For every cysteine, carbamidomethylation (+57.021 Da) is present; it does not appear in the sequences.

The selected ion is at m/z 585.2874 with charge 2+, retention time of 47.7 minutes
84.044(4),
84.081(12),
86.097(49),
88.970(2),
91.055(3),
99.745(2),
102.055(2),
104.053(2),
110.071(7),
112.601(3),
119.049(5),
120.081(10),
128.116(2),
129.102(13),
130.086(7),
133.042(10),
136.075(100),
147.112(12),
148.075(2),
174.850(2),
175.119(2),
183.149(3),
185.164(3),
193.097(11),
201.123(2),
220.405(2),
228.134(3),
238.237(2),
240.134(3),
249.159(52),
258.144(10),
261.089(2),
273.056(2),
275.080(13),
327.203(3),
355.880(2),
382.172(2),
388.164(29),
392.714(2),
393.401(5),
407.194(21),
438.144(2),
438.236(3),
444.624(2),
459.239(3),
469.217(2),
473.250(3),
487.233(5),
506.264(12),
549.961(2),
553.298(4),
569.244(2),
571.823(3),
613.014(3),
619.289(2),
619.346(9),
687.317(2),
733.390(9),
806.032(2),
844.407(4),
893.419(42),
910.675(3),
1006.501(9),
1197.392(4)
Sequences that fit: {"YLCNLVMEK": "confident"}
Modified residues: only the fixed ones; Formula: C51H84N12O15S2; Calculated monoisotopic mass: 1168.5621 Da; Precursor error: -1.5 ppm; Cleavages seen: 7 of 8; Protein: Glutamine synthetase (G4V9E4)
Assignments: 84.044 [imm E-H2O] | 84.081 [imm K-NH3] | 86.097 [imm L/I] | 102.055 [imm E] | 104.053 [imm M] | 129.102 [y1-H2O] | 130.086 [y1-NH3] | 133.042 [imm C(cam)] | 136.075 [imm Y] | 147.112 [y1] | 228.134 [NL internal] | 249.159 [a2] | 258.144 [y2-H2O] | 261.089 [ME internal] | 275.080 [CN internal] | 327.203 [NLV internal] | 388.164 [LCN internal] | 407.194 [y3] | 487.233 [CNLV internal] | 506.264 [y4] | 619.346 [y5] | 733.390 [y6] | 893.419 [y7] | 1006.501 [y8]

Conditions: The sample was sourced from Schistosoma mansoni. Sample details: material: esophageal fragment of adult worm; time: adult, 45 days after mouse infection. Digest: trypsin. Instrument = Q Exactive HF.